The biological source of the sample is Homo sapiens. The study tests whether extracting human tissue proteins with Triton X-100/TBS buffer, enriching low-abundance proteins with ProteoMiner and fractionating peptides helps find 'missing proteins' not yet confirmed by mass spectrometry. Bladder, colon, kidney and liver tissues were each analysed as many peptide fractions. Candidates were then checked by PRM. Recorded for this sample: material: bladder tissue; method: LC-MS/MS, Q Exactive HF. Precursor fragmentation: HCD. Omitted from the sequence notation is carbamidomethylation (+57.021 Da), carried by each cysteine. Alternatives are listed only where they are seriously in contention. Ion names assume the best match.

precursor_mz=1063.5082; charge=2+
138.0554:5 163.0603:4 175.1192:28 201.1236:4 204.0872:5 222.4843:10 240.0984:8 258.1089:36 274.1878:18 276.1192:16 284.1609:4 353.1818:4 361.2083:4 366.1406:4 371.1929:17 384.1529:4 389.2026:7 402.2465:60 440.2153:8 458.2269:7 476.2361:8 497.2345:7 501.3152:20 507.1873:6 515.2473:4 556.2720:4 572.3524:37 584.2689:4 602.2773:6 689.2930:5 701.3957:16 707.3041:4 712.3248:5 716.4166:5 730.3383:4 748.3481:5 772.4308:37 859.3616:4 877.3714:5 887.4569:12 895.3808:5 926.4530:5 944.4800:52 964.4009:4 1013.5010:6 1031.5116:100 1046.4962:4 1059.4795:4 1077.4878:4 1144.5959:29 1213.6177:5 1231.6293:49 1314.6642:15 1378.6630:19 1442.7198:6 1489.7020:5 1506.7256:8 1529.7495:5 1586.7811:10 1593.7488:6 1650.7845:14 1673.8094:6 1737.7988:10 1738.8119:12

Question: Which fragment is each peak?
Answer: 175.1192 is y1 +R, 274.1878 is y2 +V, 402.2465 is y3 +Q, 501.3152 is y4 +V, 572.3524 is y5 +A, 701.3957 is y6 +E, 772.4308 is y7 +A, 887.4569 is y8 +D, 944.4800 is y9 +G, 1031.5116 is y10 +S, 1144.5959 is y11 +L, 1231.6293 is y12 +S, 1378.6630 is y13 +M[+15.9949], 1506.7256 is y14 +Q, 1593.7488 is y15 +S, 1650.7845 is y16 +G, 1737.7988 is y17 +S, 276.1192 is b3 +SST, 389.2026 is b4 +L, 476.2361 is b5 +S, 748.3481 is b8 +GSQ, 895.3808 is b9 +M[+15.9949], 1013.5010 is y10-18, 1213.6177 is y12-18, 1314.6642 is y13-64, 1442.7198 is y14-64, 1489.7020 is y14-17, 1529.7495 is y15-64, 1586.7811 is y16-64, 1673.8094 is y17-64, 258.1089 is b3-18, 371.1929 is b4-18, 458.2269 is b5-18, 515.2473 is b6-18, 602.2773 is b7-18, 730.3383 is b8-18, 877.3714 is b9-18, 964.4009 is b10-18, 1077.4878 is b11-18, 361.2083 is a4, 201.1236 is int(LS), 1738.8119 is y17 isotope

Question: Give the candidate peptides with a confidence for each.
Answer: SSTLSGSQM[+15.9949]SLSGDAEAVQVR 99%

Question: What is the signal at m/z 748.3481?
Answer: Ion: b8. m/z: 748.3481. Corresponds to the first 8 residues (SSTLSGSQ), charge 1+.

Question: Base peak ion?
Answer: m/z: 1031.5116 | Ion: y10 | Description: the last 10 residues (SGDAEAVQVR), charge 1+